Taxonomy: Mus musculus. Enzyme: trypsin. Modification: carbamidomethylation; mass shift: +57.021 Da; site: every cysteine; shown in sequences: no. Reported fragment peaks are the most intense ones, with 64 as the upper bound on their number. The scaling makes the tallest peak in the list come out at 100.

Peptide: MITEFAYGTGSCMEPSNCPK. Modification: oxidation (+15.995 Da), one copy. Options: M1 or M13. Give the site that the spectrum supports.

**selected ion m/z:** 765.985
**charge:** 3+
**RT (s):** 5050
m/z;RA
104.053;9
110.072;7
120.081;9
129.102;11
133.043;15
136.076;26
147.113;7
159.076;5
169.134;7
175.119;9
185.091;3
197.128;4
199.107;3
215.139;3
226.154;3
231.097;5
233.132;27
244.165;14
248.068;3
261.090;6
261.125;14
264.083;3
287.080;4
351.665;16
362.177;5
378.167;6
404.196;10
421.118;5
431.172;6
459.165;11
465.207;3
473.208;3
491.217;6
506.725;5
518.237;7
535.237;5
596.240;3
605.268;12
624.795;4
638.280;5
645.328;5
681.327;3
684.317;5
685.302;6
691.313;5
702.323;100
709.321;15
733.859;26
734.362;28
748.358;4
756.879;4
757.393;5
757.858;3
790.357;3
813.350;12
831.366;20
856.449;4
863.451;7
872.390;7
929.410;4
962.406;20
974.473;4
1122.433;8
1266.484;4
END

Ion evidence (b2 at 261.125, b6 at 709.321 and y8 at 962.406) fits M1, not M13. The modification is placed on M1, which gives M[+15.9949]ITEFAYGTGSCMEPSNCPK.

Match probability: 99%
Identified fragments: [(147.113, "y1 +K"), (244.165, "y2 +P"), (404.196, "y3 +C"), (518.237, "y4 +N"), (605.268, "y5 +S"), (702.323, "y6 +P"), (351.665, "y6^2"), (831.366, "y7 +E"), (962.406, "y8 +M"), (1122.433, "y9 +C"), (1266.484, "y11 +GS"), (261.125, "b2 +M[+15.9949]I"), (362.177, "b3 +T"), (491.217, "b4 +E"), (638.280, "b5 +F"), (709.321, "b6 +A"), (872.390, "b7 +Y"), (929.410, "b8 +G"), (129.102, "y1-H2O"), (226.154, "y2-H2O"), (684.317, "y6-H2O"), (685.302, "y6-NH3"), (813.350, "y7-H2O"), (596.240, "y10-H2O^2"), (197.128, "b2-CH4SO"), (473.208, "b4-H2O"), (645.328, "b6-CH4SO"), (691.313, "b6-H2O"), (233.132, "a2"), (681.327, "a6"), (159.076, "GT internal"), (185.091, "PS internal"), (215.139, "IT internal"), (231.097, "TE internal"), (248.068, "SC internal"), (261.090, "ME internal"), (378.167, "TEF internal"), (421.118, "CME internal"), (459.165, "PSNC internal"), (104.053, "immonium M"), (120.081, "immonium F"), (133.043, "immonium C(cam)"), (136.076, "immonium Y")]